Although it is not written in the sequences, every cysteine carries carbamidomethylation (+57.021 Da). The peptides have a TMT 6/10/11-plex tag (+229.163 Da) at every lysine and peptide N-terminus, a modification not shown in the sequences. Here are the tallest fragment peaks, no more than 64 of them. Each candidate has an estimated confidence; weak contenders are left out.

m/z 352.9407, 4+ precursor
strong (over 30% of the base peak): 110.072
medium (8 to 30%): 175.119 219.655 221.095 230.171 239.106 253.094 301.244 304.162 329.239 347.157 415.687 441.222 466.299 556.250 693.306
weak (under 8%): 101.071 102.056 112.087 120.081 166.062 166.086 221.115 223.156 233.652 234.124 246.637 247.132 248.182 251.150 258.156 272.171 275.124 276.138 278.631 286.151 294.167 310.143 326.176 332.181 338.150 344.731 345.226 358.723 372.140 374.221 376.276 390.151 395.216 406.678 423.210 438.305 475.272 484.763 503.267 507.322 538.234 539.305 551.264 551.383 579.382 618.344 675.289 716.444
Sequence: VHIHHDHER
ID confidence: secure, 99%
Other candidates: -
Mods: only the fixed ones | Formula: C58[13C]4H94N21[15N]O16 | Mass error: +1.0 ppm | Cleavages seen: 8 of 8 | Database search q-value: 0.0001 | From protein: Zinc transporter ZIP6 (Slc39a6, Q4V887) | Residues: 91-99 | Organism: Rattus norvegicus
Annotated peaks: 110.072: immonium H, 466.299: b2+, 329.239: b1+, 441.222: y3+, 175.119: y1+, 230.171: whole tag, 304.162: y2+, 347.157: y5++, 693.306: y5+, 556.250: y4+, 301.244: a1+, 415.687: y6++, 253.094: internal HD, 579.382: b3+, 251.150: internal HI, 438.305: a2+, 112.087: immonium R-NH3, 221.115: y3++, 275.124: internal HH, 233.652: b2++, 716.444: b4+, 102.056: immonium E, 223.156: internal HI-CO, 406.678: y6-H2O++, 338.150: y5-H2O++, 675.289: y5-H2O+, 423.210: y3-H2O+, 247.132: internal HH-CO, 551.383: a3+, 538.234: y4-H2O+, 390.151: internal HHD, 278.631: y4++, 358.723: b4++, 286.151: y2-H2O+, 484.763: b6++

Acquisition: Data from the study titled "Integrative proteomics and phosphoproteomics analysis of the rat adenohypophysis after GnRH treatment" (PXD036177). The sample was taken from Rattus norvegicus. Conditions of this sample: material: adenohypophysis; multiplexed conditions: negative control and GnRH (gonadorelin) treated. Proteins were digested with trypsin. Fragment spectra were generated by HCD and measured on Q Exactive HF.